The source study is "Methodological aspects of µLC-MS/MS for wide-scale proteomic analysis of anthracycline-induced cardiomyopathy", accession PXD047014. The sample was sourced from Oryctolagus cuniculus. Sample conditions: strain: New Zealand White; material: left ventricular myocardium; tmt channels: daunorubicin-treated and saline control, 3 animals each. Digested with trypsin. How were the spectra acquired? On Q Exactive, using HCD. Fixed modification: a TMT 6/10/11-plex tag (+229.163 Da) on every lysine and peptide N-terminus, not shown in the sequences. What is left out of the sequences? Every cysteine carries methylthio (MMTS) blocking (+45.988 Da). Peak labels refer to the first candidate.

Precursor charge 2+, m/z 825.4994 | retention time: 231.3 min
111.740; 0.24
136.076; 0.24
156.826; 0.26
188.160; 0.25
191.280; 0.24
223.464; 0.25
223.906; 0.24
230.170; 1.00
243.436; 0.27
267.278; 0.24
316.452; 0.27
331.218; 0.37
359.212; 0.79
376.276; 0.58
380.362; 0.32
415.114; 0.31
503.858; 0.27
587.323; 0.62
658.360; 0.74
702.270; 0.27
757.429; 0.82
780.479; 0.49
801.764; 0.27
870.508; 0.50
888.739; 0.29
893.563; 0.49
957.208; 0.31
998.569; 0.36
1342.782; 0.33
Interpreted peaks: 376.28 is y1+, 780.48 is y4+, 893.56 is y5+, 359.21 is b1+, 587.32 is b3+, 658.36 is b4+, 757.43 is b5+, 870.51 is b6+, 998.57 is b7+, 331.22 is a1+, 136.08 is Y immonium, 230.17 is tag ion
Top hit: EVEAVLQYLK 99%
Elemental formula: C71[13C]8H130N14[15N]2O21; Calculated monoisotopic mass: 1648.9806 Da; Precursor mass error: +2.2 ppm; Bond coverage: 7 of 9; Taxon: Oryctolagus cuniculus; Neutral mass: 1648.984 Da